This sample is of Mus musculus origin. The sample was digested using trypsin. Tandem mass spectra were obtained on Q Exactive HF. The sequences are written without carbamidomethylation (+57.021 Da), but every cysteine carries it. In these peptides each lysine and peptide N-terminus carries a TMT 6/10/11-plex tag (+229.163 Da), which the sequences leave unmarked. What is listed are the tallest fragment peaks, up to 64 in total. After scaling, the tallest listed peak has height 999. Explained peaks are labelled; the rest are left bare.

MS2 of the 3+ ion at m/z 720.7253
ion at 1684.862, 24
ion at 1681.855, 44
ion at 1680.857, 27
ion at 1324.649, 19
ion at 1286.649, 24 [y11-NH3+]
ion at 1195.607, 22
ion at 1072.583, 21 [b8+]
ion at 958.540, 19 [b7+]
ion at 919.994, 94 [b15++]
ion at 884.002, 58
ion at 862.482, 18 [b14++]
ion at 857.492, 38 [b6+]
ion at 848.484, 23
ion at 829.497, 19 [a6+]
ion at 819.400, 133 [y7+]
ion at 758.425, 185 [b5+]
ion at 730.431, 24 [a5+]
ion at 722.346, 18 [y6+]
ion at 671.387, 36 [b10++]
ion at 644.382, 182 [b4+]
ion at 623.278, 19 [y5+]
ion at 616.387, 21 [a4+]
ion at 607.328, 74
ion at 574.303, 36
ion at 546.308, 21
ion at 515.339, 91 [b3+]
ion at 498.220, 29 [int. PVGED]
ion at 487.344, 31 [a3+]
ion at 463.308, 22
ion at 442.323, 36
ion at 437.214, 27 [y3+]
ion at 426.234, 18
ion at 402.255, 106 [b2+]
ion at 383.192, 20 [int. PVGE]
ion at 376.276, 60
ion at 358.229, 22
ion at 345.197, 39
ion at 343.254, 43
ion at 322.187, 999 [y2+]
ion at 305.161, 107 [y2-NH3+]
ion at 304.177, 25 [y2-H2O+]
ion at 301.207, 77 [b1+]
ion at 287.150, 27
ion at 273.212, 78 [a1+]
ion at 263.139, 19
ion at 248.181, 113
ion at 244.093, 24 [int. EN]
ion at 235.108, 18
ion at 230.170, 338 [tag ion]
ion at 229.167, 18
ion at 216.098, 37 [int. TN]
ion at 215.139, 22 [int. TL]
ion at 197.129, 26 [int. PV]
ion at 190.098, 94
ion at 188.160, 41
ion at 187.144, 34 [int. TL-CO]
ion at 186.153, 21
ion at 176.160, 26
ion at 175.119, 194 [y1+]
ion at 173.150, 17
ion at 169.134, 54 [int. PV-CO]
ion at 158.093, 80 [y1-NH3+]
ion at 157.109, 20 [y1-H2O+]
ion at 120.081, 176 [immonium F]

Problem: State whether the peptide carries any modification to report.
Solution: Modifications to report: none.

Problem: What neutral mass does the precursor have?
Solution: 2159.154 Da, calculated as (m/z − 1.00728) × 3.

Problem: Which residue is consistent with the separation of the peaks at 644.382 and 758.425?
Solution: The gap equals 114.043 and corresponds to asparagine (N), which has a residue mass of 114.043.

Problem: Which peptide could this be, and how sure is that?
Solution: ATLENVTNLRPVGEDFR (0.99)

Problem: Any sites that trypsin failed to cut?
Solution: Missed cleavages: none.

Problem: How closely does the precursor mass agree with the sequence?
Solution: +0.1 ppm, based on a calculated m/z of 720.7252.

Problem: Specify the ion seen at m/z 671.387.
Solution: It is b10++ at m/z 671.387: the first 10 residues (ATLENVTNLR), charge 2+.

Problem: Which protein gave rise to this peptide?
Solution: CXXC motif containing zinc binding protein (Czib, Q8BHG2), residues 10 to 26.